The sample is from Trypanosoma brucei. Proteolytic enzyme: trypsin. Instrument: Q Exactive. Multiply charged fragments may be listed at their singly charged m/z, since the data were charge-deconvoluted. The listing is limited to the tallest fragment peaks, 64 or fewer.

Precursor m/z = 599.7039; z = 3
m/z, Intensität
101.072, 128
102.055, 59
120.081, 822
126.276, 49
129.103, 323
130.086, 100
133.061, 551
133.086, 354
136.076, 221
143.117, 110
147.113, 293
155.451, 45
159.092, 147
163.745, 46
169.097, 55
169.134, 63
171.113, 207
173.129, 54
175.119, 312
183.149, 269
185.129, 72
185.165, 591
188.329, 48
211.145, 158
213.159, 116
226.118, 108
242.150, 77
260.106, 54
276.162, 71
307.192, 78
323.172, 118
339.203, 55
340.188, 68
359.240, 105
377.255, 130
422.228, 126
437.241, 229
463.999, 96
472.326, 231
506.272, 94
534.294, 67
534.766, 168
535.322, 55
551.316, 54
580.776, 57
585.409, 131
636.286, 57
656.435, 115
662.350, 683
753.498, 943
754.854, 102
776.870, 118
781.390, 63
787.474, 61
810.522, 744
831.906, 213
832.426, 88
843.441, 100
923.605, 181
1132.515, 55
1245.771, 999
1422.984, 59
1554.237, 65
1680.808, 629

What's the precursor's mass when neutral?
1796.090 Da, i.e. (m/z − 1.00728) × 3.

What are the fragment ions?
y1 +R: 175.119
y3 +AL: 359.240
y4 +L: 472.326
y5 +L: 585.409
y7 +PA: 753.498
y7^2+: 377.255
y8 +G: 810.522
y9 +I: 923.605
y12 +PPQ: 1245.771
b2 +LV: 213.159
a2: 185.165
int(GPA): 226.118
int(PPQ): 323.172
int(PQI): 339.203
int(PLE): 340.188
int(PLEP): 437.241
int(PLEPP): 534.294
int(PLEPPQ): 662.350
immonium Q: 101.072
immonium E: 102.055

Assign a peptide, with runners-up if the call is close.
LVPLEPPQIGPALLALR [secure, 99%]

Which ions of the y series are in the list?
y1, y3, y4, y5, y7, y8, y9 and y12.

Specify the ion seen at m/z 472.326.
The signal at m/z 472.326 corresponds to y4, namely the last 4 residues (LALR), charge 1+.